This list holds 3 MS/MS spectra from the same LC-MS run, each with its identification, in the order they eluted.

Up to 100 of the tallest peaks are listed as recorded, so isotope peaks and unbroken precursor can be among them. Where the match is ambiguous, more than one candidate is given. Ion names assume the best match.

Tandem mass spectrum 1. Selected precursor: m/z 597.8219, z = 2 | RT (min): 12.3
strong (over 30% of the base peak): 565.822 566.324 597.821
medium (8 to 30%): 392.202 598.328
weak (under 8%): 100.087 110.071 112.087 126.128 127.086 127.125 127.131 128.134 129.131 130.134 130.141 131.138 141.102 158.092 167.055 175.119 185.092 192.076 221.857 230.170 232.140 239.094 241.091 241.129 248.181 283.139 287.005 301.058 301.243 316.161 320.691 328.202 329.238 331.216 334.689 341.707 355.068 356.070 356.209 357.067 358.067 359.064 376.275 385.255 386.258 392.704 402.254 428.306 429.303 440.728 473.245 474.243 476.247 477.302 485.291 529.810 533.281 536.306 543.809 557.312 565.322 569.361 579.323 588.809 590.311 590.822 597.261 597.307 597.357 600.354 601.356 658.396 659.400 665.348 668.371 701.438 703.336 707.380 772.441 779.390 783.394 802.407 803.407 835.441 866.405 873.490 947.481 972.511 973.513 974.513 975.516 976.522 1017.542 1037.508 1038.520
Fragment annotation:
| m/z | ion |
|---|---|
| 565.82 | precursor-CH4SO^2 |
| 566.32 | precursor-CH4SO^2 13C |
| 597.82 | precursor^2 |
| 598.33 | precursor^2 13C |
| 126.13 | tag reporter |
| 230.17 | tag ion |
| 175.12 | y1 |
| 127.13 | tag reporter |
| 130.13 | tag reporter |
| 128.13 | tag reporter |
| 129.13 | tag reporter |
| 130.14 | tag reporter |
| 131.14 | tag reporter |
| 329.24 | b1 |
| 301.24 | a1 |
| 802.41 | y7-CH4SO |
| 658.40 | b4 |
| 588.81 | precursor-H2O^2 |
| 473.25 | y4-CH4SO |
| 158.09 | y1-NH3 |
| 428.31 | b2 |
| 772.44 | b5 |
| 873.49 | b6 |
| 866.41 | y7 |
| 127.13 | tag reporter |
| 703.34 | y6-CH4SO |
| 112.09 | immonium R-NH3 |
| 803.41 | y7-CH4SO 13C |
| 659.40 | b4 13C |
Proposed sequence: [TMT6plex]-VVTENTM[Oxidation]R (prob. 0.90)

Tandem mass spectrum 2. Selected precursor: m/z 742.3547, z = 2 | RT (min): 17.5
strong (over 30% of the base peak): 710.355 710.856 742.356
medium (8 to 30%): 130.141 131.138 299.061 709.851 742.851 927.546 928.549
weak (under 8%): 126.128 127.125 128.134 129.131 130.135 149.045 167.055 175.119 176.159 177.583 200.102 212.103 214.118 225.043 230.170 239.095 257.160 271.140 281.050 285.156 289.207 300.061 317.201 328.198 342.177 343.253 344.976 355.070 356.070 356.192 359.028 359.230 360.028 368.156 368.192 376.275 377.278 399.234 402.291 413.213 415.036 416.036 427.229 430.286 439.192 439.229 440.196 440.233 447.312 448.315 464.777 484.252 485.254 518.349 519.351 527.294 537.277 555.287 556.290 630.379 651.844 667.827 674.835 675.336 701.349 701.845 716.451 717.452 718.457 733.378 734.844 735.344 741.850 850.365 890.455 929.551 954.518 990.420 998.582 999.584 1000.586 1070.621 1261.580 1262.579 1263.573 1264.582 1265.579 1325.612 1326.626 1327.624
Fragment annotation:
| m/z | ion |
|---|---|
| 710.36 | precursor-CH4SO^2 |
| 710.86 | precursor-CH4SO^2 13C |
| 742.36 | precursor^2 |
| 742.85 | precursor^2 13C |
| 130.14 | tag reporter |
| 131.14 | tag reporter |
| 230.17 | tag ion |
| 130.14 | tag reporter |
| 126.13 | tag reporter |
| 128.13 | tag reporter |
| 127.13 | tag reporter |
| 129.13 | tag reporter |
| 175.12 | y1 |
| 317.20 | b1 |
| 430.29 | b2 |
| 990.42 | y9-CH4SO |
| 850.37 | y7 |
| 954.52 | b8-CH4SO |
| 402.29 | a2 |
| 289.21 | a1 |
| 890.46 | b7 |
Proposed sequence: [TMT6plex]-SLGM[Oxidation]NAAQC[Carbamidomethyl]MR (prob. 0.85); alternatively anything else (prob. 0.15)

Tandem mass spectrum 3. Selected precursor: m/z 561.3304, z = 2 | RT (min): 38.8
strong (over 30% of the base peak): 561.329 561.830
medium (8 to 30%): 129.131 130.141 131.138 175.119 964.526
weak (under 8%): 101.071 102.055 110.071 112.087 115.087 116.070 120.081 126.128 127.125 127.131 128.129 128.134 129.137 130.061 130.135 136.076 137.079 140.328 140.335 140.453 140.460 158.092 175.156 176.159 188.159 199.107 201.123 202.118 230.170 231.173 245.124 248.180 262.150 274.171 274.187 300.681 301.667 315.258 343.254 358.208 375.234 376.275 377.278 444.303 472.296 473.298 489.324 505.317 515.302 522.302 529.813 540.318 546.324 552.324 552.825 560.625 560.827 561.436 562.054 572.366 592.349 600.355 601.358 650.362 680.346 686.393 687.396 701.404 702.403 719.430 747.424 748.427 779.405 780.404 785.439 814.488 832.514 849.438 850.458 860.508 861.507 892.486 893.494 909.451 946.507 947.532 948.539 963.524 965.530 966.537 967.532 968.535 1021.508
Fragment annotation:
| m/z | ion |
|---|---|
| 561.33 | precursor^2 |
| 561.83 | precursor^2 13C |
| 129.13 | tag reporter |
| 130.14 | tag reporter |
| 175.12 | y1 |
| 131.14 | tag reporter |
| 230.17 | tag ion |
| 126.13 | tag reporter |
| 747.42 | b4 |
| 120.08 | immonium F |
| 130.14 | tag reporter |
| 600.36 | b3 |
| 127.13 | tag reporter |
| 128.13 | tag reporter |
| 552.32 | precursor-H2O^2 |
| 472.30 | b2 |
| 245.12 | y2-NH3 |
| 779.41 | y6 |
| 860.51 | b5 |
| 158.09 | y1-NH3 |
| 650.36 | y5 |
| 343.25 | b1 |
| 748.43 | b4 13C |
| 552.83 | precursor-H2O^2 13C |
| 947.53 | b6 |
| 315.26 | a1 |
| 112.09 | immonium R-NH3 |
| 358.21 | y3-NH3 |
| 780.40 | y6 13C |
| 861.51 | b5 13C |
| 601.36 | b3 13C |
| 101.07 | immonium Q |
| 719.43 | a4 |
| 262.15 | y2 |
| 522.30 | y4 |
| 129.14 | tag reporter |
| 948.54 | b6 13C |
| 201.12 | internal LS |
| 375.23 | y3 |
| 127.13 | tag reporter |
| 832.51 | a5 |
| 444.30 | a2 |
| 473.30 | b2 13C |
| 128.13 | tag reporter |
| 231.17 | tag ion 13C |
| 102.06 | immonium E |
Proposed sequence: [TMT6plex]-LEQFLSR (prob. 0.99)

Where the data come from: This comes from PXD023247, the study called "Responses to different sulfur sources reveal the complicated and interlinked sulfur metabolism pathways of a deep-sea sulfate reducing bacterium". Sample: Oceanidesulfovibrio marinus. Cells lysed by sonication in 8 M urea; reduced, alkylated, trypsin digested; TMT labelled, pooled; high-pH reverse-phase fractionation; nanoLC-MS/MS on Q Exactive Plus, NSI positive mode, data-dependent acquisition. Sample details: run type: fraction series; strain: CS1; material: cells. The sample was digested using trypsin. Instrument: Q Exactive Plus; fragmentation: HCD.